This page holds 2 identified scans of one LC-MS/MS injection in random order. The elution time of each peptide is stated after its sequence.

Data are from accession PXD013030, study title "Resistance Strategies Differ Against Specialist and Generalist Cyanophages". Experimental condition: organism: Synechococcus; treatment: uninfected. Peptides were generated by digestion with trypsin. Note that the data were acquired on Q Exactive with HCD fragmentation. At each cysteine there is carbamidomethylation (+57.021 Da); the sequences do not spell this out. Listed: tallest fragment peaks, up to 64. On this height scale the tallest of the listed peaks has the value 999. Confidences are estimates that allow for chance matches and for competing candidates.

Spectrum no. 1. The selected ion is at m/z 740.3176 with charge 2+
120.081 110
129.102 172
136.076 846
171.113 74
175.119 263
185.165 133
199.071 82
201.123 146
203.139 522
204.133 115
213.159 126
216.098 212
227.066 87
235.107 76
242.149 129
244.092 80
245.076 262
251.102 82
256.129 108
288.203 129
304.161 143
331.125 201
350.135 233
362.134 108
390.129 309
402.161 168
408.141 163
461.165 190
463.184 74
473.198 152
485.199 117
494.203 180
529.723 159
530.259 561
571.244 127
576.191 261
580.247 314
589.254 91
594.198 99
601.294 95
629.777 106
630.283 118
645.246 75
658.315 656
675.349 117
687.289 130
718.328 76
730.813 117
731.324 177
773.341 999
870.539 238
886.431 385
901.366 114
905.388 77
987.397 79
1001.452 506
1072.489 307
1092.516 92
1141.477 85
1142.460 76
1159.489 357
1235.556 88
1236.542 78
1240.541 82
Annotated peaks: y1 +R (175.119); y2 +E (304.161); y4 +PE (530.259); y5 +A (601.294); y6 +G (658.315); y7 +D (773.341); y8 +I (886.431); y9 +D (1001.452); y10 +A (1072.489); y11 +Y (1235.556); b2 +Q[Deamidated]D (245.076); b3 +Y (408.141); b5 +AD (594.198); b2-H2O (227.066); b3-H2O (390.129); b4-H2O (461.165); b5-H2O (576.191); int. YA (235.107); int. DGA (244.092); int. DYA (350.135); immonium Y (136.076)
Sequence: Q[Deamidated]DYADIDGAPEER, probability 99%
RT (min): 97.4

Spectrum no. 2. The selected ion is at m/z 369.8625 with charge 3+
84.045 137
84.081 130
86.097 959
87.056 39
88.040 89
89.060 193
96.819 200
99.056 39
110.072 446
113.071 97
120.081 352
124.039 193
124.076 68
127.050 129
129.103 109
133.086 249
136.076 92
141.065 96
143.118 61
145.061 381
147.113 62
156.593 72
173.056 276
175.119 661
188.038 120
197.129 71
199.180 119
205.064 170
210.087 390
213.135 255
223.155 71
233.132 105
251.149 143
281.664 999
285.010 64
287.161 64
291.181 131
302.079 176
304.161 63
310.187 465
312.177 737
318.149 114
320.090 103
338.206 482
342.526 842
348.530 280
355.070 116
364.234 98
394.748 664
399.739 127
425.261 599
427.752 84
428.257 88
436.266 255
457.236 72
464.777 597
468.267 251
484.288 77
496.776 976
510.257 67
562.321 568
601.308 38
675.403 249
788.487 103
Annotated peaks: y1 +R (175.119); y2 +H (312.177); y2^2 (156.593); y3 +I (425.261); y3^2 (213.135); y4 +H (562.321); y4^2 (281.664); y5 +L (675.403); y5^2 (338.206); y6 +L (788.487); y6^2 (394.748); y7^2 +M[Oxidation] (468.267); y8^2 +G (496.776); b2 +N[Deamidated]G (173.056); b3 +M[Oxidation] (320.090); y7-CH4SO^2 (436.266); y8-CH4SO^2 (464.777); b3-H2O (302.079); a1 (88.040); a2 (145.061); prec-CH4SO^3 (348.530); int. GM[Oxidation] (205.064); int. LH-CO (223.155); int. LH (251.149); int. GM[Oxidation]L (318.149); int. LLH (364.234); immonium L/I (86.097); immonium H (110.072)
Sequence: N[Deamidated]GM[Oxidation]LLHIHR, probability 99%
RT (min): 80.5